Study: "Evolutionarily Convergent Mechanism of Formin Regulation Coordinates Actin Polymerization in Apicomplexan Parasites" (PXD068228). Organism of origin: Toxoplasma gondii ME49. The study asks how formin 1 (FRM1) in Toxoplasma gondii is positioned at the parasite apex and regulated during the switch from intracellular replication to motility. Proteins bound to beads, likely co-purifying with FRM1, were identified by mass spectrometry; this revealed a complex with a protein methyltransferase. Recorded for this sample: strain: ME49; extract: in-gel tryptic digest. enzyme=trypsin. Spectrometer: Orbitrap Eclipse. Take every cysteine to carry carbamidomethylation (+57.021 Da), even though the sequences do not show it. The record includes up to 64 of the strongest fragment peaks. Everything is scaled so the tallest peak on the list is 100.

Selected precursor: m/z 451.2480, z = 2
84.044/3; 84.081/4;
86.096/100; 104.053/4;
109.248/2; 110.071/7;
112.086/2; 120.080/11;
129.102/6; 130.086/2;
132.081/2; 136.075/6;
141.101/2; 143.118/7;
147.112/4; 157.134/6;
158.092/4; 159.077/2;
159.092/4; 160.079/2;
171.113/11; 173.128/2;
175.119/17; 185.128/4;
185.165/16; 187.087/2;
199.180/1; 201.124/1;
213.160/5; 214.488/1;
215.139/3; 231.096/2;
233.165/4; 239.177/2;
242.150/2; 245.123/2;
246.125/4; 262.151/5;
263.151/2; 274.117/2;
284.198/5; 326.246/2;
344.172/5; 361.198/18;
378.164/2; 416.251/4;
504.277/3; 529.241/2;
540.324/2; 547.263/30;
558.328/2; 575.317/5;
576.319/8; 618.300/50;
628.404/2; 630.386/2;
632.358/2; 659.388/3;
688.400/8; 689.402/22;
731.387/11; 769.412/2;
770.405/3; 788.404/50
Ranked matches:
  LGLAGEWR (0.99)
PTMs: none
Elemental formula: C41H64N12O11
Theoretical neutral mass: 900.4818 Da
Precursor error: -0.3 ppm
Matched intensity: 65%
Cleavages seen: 6 of 7
Stretches of unproven order: G5-E6
Labelled peaks: {"86.10": "imm. L/I", "788.40": "y7", "618.30": "y5", "547.26": "y4", "361.20": "y2", "175.12": "y1", "731.39": "y6", "171.11": "b2", "143.12": "a2", "157.13": "int LA-CO", "284.20": "b3", "344.17": "y2-NH3", "185.13": "int LA", "158.09": "y1-NH3", "159.09": "imm. W", "84.04": "imm. E-H2O", "112.09": "imm. R-NH3", "242.15": "int GLA"}
Probably co-isolated: LVLALESR [z=2] - b2 213.16, y2 262.15, b3 326.25, y4 504.28, y5 575.32, y6 688.40